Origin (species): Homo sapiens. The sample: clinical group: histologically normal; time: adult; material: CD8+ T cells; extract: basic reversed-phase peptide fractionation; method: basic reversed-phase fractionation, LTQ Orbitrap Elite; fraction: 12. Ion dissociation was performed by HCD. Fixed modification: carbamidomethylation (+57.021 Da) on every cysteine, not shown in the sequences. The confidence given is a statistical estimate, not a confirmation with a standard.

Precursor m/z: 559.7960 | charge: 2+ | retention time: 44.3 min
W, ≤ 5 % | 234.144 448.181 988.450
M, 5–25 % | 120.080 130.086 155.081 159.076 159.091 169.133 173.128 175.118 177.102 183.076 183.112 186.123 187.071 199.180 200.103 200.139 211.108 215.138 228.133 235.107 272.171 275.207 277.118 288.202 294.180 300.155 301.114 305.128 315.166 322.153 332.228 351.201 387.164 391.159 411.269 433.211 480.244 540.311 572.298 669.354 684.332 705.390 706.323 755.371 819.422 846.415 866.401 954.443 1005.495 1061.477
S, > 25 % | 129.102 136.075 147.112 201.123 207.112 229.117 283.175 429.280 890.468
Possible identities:
- LDANFEPGKK, almost certain, 99%
PTMs: none; Elemental formula: C50H79N13O16; Calculated mass: 1117.5768 Da; Bonds covered: 8 of 9; Protein match: Ubiquitin carboxyl-terminal hydrolase 47 (USP47, Q96K76); Protein positions: 113-122; Taxon: Homo sapiens; Precursor neutral mass: 1117.577 Da; Residues the ladder does not order: F5-E6
Assigned peaks: y1 +K (147.112), y2 +K (275.207), y3 +G (332.228), y4 +P (429.280), y6 +FE (705.390), y8 +AN (890.468), y9 +D (1005.495), b2 +LD (229.117), b3 +A (300.155), y1-H2O (129.102), y1-NH3 (130.086), y4-H2O (411.269), y5-H2O (540.311), b2-H2O (211.108), a2 (201.123), internal-PGK (283.175), internal-DAN (301.114), internal-NFE (391.159), internal-DANF (448.181), Imm-F (120.080)